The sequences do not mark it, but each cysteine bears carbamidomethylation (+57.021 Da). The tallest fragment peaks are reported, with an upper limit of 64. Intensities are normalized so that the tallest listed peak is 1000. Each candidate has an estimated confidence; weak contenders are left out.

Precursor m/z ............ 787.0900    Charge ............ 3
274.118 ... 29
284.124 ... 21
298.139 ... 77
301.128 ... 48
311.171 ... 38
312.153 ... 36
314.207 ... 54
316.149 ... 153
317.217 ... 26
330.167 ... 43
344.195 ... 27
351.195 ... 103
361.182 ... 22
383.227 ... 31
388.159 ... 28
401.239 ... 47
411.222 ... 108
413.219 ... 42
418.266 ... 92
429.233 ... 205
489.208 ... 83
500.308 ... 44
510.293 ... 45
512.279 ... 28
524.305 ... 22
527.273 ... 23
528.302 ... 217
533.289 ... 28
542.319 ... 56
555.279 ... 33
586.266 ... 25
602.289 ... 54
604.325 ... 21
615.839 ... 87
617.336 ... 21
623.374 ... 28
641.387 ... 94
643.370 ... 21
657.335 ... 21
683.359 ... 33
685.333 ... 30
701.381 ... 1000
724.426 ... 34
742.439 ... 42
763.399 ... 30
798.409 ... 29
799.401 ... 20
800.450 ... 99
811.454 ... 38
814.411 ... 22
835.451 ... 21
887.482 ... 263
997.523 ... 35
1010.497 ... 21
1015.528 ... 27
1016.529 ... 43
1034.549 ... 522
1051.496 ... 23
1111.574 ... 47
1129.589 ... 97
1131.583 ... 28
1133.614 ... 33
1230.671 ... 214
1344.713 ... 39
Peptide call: VDTLVITSWNPVFSVPADTGLK [confident, 99%]
Modified residues: none
Elemental formula: C109H171N25O33
Precursor mass error: +0.4 ppm
Matched intensity: 85%
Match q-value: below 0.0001
Species: Myxococcus xanthus
Measured neutral mass: 2358.248 Da
Stretches of unproven order: V1-T3, S8-W9, G20-K22
Fragment annotation: {"y3": 317.217, "y4": 418.266, "y5": 533.289, "y6": 604.325, "y7": 701.381, "y7^2": 351.195, "y8": 800.450, "y9": 887.482, "y10": 1034.549, "y11": 1133.614, "y12": 1230.671, "y12^2": 615.839, "y13": 1344.713, "b3": 316.149, "b4": 429.233, "b5": 528.302, "b6": 641.387, "b7": 742.439, "b10": 1129.589, "y4-NH3": 401.239, "b3-H2O": 298.139, "b4-H2O": 411.222, "b5-H2O": 510.293, "b6-H2O": 623.374, "b7-H2O": 724.426, "b8-H2O": 811.454, "b10-H2O": 1111.574, "a5": 500.308, "internal SW": 274.118, "internal PAD": 284.124, "internal WN": 301.128, "internal NPV": 311.171, "internal DTL-H2O": 312.153, "internal TLV": 314.207, "internal DTL": 330.167, "internal PVF": 344.195, "internal SWN": 388.159, "internal TSWN": 489.208, "internal PADTGL": 555.279}

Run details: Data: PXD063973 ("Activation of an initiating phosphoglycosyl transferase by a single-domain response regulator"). Source organism: Myxococcus xanthus DK 1622. Proteolysis was carried out with trypsin. The mass spectrometer used was Orbitrap Exploris 480, with HCD as the fragmentation method.